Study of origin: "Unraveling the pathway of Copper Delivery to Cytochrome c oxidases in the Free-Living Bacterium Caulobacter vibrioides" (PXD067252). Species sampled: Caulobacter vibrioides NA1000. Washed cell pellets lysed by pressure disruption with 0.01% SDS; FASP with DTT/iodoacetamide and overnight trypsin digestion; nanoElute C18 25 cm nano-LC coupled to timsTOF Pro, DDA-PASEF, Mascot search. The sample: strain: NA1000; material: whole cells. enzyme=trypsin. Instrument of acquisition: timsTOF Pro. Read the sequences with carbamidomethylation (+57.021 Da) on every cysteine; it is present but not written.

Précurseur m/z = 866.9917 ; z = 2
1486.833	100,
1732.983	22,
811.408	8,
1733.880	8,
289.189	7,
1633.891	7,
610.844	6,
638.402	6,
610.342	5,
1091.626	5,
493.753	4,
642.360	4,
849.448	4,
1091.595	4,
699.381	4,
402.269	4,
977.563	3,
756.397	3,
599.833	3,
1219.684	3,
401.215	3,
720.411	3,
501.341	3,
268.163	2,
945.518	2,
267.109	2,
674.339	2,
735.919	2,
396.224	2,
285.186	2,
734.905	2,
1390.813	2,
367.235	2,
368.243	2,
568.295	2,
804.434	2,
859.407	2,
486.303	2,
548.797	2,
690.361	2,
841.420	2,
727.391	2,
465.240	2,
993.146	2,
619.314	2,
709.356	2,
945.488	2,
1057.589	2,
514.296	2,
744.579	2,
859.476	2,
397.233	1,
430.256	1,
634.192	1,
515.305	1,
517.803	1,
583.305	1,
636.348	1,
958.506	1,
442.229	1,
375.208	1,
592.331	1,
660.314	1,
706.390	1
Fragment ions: y3 at 289.189 | y4 at 402.269 | y5 at 501.341 | y6 at 638.402 | y9 at 977.563 | y10(2+) at 517.803 | y11 at 1091.626 | y12 at 1219.684 | y12(2+) at 610.342 | y15 at 1486.833 | y16 at 1633.891 | b4 at 401.215 | b5 at 514.296 | b6 at 642.360 | b7 at 699.381 | b8 at 756.397 | y15-18(2+) at 734.905 | a5 at 486.303 | parent at 1732.983 | internal EH at 267.109 | internal PGL at 268.163 | internal PGLQ at 396.224 | y12(2+) 13C at 610.844
Peptide candidates:
1. VFPGLQGGPLEHVIAAK 99%
Formula: C81H129N21O21 | Calculated mass: 1731.9672 Da | Backbone bonds with an ion: 11 of 16 | Organism: Caulobacter vibrioides | Measured neutral mass: 1731.969 Da | Termini: one end was not made by the enzyme | Order not fixed by the main ion series: P3-G4, P9-E11, A15-K17